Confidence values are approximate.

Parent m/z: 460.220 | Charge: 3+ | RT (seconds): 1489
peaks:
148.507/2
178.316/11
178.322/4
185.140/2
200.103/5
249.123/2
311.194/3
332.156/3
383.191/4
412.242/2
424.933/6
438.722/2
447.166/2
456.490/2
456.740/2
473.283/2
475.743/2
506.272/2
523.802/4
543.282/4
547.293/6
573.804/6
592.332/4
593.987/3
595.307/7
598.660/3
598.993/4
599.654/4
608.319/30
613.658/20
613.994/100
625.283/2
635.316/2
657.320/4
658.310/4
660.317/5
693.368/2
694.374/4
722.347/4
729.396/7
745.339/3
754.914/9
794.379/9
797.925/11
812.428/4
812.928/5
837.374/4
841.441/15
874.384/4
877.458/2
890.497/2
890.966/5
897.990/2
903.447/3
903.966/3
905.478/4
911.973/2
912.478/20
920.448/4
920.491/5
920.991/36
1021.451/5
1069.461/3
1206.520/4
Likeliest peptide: RHTMDSEFDIK (good)
Mods: none; Chemical formula: C58H91N17O20S; Theoretical neutral mass: 1377.6347 Da; Explained intensity: 10%; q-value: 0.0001; Neutral mass: 1377.638 Da
Annotated peaks: 506.272 (z4), 635.316 (z5), 722.347 (z6), 837.374 (z7), 1069.461 (z9), 1206.520 (z10), 311.194 (c2), 412.242 (c3), 543.282 (c4), 658.310 (c5), 745.339 (c6), 874.384 (c7), 1021.451 (c8), 625.283 (c10++)

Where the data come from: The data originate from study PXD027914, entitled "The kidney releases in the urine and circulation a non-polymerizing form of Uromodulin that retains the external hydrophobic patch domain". Experimental condition: organism: Homo sapiens; method: Orbitrap Fusion Lumos, trypsin digest, EThcD. Protease used: trypsin. Fragmentation was carried out by EThcD.